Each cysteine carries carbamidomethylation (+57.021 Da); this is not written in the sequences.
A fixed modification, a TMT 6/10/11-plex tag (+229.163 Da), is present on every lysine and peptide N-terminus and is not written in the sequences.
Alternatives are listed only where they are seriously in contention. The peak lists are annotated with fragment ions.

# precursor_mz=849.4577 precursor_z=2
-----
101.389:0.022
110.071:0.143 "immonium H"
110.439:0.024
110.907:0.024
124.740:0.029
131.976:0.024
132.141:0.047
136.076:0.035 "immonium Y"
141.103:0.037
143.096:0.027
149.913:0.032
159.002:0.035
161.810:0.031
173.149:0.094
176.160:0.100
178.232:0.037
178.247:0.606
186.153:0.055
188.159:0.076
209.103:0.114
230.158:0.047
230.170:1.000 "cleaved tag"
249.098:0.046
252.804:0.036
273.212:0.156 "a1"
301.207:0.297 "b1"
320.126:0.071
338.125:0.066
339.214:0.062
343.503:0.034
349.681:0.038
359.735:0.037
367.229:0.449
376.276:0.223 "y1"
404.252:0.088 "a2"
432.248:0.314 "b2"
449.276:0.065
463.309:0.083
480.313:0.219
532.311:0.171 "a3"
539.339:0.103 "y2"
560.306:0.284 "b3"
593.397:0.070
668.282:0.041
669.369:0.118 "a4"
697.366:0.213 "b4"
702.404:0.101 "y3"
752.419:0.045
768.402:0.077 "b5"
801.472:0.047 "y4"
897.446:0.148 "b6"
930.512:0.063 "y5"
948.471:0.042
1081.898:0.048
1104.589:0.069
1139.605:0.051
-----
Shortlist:
1. AMQHAEVYYK [confident]
Mods: only the fixed ones | Chemical formula: C72[13C]8H122N16[15N]2O20S | Calculated mass: 1696.9013 Da | Mass error: -0.2 ppm | Explained intensity: 54% | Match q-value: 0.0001 | Taxon: Homo sapiens | Observed mass: 1696.901 Da

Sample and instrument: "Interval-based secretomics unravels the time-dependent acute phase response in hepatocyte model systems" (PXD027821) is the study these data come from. The sample derives from Homo sapiens. Experimental condition: material: secretome (cell culture supernatant). Proteins were subjected to digestion with trypsin. The mass spectrometer used for acquisition was Q Exactive.